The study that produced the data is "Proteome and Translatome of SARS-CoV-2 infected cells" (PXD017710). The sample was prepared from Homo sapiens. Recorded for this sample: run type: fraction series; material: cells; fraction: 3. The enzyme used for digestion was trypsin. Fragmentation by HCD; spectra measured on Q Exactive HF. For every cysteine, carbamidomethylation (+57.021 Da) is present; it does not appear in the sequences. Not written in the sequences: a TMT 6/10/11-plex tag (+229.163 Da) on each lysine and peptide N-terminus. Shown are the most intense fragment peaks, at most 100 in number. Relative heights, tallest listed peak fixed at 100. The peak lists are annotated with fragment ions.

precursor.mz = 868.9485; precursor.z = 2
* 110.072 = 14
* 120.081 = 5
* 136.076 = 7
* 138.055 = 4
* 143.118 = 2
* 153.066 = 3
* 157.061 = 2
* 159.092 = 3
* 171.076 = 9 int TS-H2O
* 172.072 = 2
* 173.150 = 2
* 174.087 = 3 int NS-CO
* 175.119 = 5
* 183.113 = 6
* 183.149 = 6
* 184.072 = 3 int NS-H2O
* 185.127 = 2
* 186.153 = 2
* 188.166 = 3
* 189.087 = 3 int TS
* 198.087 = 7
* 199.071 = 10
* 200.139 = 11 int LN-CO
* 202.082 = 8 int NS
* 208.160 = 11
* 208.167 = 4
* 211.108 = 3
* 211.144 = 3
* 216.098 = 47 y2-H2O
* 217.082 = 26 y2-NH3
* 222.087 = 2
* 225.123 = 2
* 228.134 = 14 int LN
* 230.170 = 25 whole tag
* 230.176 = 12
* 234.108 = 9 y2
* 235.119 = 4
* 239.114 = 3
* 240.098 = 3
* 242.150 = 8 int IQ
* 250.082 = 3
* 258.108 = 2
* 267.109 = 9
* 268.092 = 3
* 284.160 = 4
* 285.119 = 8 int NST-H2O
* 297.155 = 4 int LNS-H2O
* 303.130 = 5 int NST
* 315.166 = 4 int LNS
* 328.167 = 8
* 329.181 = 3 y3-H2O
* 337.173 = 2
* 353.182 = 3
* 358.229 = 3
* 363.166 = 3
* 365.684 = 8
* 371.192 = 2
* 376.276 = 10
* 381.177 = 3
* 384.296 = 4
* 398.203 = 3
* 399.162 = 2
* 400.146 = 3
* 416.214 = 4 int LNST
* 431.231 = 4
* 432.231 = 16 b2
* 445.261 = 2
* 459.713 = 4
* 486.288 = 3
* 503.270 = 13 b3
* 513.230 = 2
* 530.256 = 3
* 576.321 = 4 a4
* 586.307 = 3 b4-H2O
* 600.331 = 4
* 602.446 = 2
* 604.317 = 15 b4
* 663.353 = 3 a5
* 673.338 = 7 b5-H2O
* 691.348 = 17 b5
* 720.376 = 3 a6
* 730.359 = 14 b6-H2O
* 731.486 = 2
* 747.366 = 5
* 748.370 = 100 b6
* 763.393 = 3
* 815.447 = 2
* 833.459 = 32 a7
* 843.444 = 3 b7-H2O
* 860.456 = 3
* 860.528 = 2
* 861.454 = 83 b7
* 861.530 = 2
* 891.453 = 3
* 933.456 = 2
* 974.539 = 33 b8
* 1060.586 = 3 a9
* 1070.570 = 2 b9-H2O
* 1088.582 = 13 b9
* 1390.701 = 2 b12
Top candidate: SDATSGILNSTNIQS (secure)
Modified residues: only the fixed ones
Molecular formula: C68[13C]4H122N19[15N]O29
Error: +1.9 ppm
Neutral mass: 1735.882 Da